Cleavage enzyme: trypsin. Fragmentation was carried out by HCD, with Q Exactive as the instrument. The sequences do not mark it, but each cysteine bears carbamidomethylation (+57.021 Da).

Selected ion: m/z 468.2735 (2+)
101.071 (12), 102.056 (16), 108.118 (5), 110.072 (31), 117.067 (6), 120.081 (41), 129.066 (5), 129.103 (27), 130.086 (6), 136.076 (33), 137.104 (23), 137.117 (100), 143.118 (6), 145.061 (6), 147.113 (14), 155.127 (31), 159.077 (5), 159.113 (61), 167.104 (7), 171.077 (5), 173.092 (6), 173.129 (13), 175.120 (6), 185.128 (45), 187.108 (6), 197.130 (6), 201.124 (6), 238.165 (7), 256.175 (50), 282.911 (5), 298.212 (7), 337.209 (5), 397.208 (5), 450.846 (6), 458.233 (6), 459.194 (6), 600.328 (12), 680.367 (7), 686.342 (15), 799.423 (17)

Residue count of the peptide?
Peptide length = 8 residues.

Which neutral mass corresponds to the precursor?
Mass (neutral) 934.532 Da, computed as (m/z − 1.00728) × 2.

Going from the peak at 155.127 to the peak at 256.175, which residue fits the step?
They sit 101.048 apart, and that matches threonine (T) (residue mass 101.048).

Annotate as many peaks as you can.
137.12 (y1-H2O); 256.18 (y2); 155.13 (y1); 799.42 (y7); 686.34 (y6); 680.37 (b6); 238.17 (y2-H2O); 458.23 (y4)

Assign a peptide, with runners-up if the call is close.
K(+8)LDLSDTK(+8)
Confidence: confident, 99%

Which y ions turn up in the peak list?
y1, y2, y4, y6 and y7.

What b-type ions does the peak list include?
b6.